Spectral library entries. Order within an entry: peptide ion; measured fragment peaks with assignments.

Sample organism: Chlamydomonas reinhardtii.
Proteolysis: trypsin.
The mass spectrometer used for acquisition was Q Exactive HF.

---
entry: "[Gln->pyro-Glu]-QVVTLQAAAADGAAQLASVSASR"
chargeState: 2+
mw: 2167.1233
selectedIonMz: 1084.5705
x: [154.12, 169.12, 175.12, 290.13, 393.21, 411.22, 420.22, 423.23, 506.30, 524.31, 606.32, 677.36, 708.41, 723.40, 790.44, 794.44, 814.44, 823.43, 865.48, 918.50, 936.51, 938.50, 989.54, 1035.59, 1075.54, 1117.60, 1182.65, 1232.62, 1303.66, 1310.69, 1352.71, 1374.70, 1437.79, 1445.74, 1457.74, 1465.80, 1508.78, 1516.77, 1644.82, 1785.90]
y: [32, 27, 26, 32, 67, 47, 56, 24, 69, 39, 36, 33, 50, 98, 23, 37, 21, 48, 31, 30, 92, 26, 40, 56, 30, 93, 47, 85, 98, 24, 33, 100, 41, 78, 31, 37, 27, 64, 34, 28]
ion: [null, null, "y1", null, "b4-H2O", "b4", "y4", null, "b5-H2O", "b5", "y6", "y7", null, "b7", "y8", "b8", null, null, "b9", "y9", "b10", null, "y10", null, null, "y12", null, "y13", "y14", null, null, "y15", null, "y16", null, null, null, "y17", "y18", null]
Confidence in the match: 99%

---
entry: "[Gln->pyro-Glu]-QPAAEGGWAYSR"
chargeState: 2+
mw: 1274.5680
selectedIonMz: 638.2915
x: [154.12, 158.14, 159.09, 173.09, 175.12, 177.11, 181.10, 187.06, 191.07, 201.09, 209.09, 212.75, 245.12, 252.13, 258.11, 262.15, 272.12, 280.13, 306.14, 323.17, 351.16, 372.17, 384.17, 408.19, 425.21, 480.21, 496.25, 519.22, 537.23, 594.25, 682.32, 739.35, 761.33, 779.34, 789.38, 796.37, 907.40, 925.41, 996.44, 1067.48]
y: [6, 4, 2, 2, 12, 3, 4, 2, 2, 8, 6, 11, 3, 33, 2, 9, 6, 10, 3, 19, 15, 2, 2, 4, 12, 5, 21, 2, 3, 2, 9, 16, 2, 3, 8, 100, 10, 40, 6, 7]
ion: [null, null, "imm W", "AE-CO internal", "y1", null, "a2", null, null, "AE internal", "b2", null, "y2-NH3", "a3", "AEG internal", "y2", "AAE internal", "b3", null, "a4", "b4", "GGWA internal", null, "y3-NH3", "y3", "b5", "y4", "b6-H2O", "b6", "b7", "y5", "y6", null, "y7-NH3", null, "y7", "y8-H2O", "y8", "y9", "y10"]
Confidence in the match: 99%